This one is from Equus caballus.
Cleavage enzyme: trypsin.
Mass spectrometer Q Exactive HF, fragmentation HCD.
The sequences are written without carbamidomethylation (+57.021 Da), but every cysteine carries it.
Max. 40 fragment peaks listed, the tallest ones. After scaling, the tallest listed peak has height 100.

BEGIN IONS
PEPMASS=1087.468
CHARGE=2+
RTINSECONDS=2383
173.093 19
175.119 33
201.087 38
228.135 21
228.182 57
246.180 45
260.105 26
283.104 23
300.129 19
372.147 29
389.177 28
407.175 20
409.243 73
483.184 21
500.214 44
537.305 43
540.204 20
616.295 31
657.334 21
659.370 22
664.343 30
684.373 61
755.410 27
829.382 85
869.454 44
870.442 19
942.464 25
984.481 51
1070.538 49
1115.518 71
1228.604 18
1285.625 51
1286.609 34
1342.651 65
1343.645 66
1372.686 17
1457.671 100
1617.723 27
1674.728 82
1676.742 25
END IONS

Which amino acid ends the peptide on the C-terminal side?
Lysine, written K.

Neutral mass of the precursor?
M = (m/z − 1.00728) × 2 = 2172.921 Da.

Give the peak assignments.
{"246.180": "y2 +VK", "409.243": "y3 +Y", "537.305": "y4 +Q", "684.373": "y5 +F", "755.410": "y6 +A", "869.454": "y7 +N", "984.481": "y8 +D", "1115.518": "y9 +M", "1228.604": "y10 +L", "1285.625": "y11 +G", "1342.651": "y12 +G", "1457.671": "y13 +N(deam)", "1674.728": "y15 +GC", "201.087": "b2 +AE", "500.214": "b5 +GNQ", "483.184": "b5-NH3", "540.204": "b6-NH3", "173.093": "a2", "228.135": "GGL internal", "300.129": "GNQ internal", "1343.645": "y12 isotope"}

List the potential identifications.
AEGNQGCN(deam)GGLMDNAFQYVK [0.95]

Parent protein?
Cathepsin V (CTSV, A0A3Q2H4E7), residues 232 to 251.

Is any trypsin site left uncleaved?
The peptide contains none.

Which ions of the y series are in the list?
y2, y3, y4, y5, y6, y7, y8, y9, y10, y11, y12, y13 and y15.